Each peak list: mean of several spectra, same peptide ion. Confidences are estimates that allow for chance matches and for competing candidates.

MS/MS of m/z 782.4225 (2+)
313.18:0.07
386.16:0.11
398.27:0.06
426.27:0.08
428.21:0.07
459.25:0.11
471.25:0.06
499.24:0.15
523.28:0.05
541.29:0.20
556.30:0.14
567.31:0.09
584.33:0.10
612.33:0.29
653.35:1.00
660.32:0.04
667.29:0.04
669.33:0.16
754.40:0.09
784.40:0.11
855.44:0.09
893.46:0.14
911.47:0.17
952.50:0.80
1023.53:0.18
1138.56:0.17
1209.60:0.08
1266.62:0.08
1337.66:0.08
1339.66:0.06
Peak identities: y4+ at 459.25 | y5+ +P at 556.30 | y6+ +P at 653.35 | y7+ +T at 754.40 | y8+ +T at 855.44 | y9+ +P at 952.50 | y10+ +A at 1023.53 | y11+ +D at 1138.56 | y12+ +A at 1209.60 | y13+ +G at 1266.62 | y14+ +A at 1337.66 | y14++ at 669.33 | b5+ at 426.27 | b6+ +D at 541.29 | b7+ +A at 612.33 | b10+ +PTT at 911.47 | y14-H2O++ at 660.32 | b6-H2O+ at 523.28 | b10-H2O+ at 893.46 | a5+ at 398.27 | a7+ at 584.33 | int LAGA at 313.18
Candidate: LLAGADAPTTPPPQSK (0.99)
PTMs: none
Formula: C69H114N18O23
Calculated monoisotopic mass: 1562.8304 Da
Intensity explained: 86%
Stretches of unproven order: P13-K16

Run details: Species sampled: Zea mays. Note that fragmentation was by CID.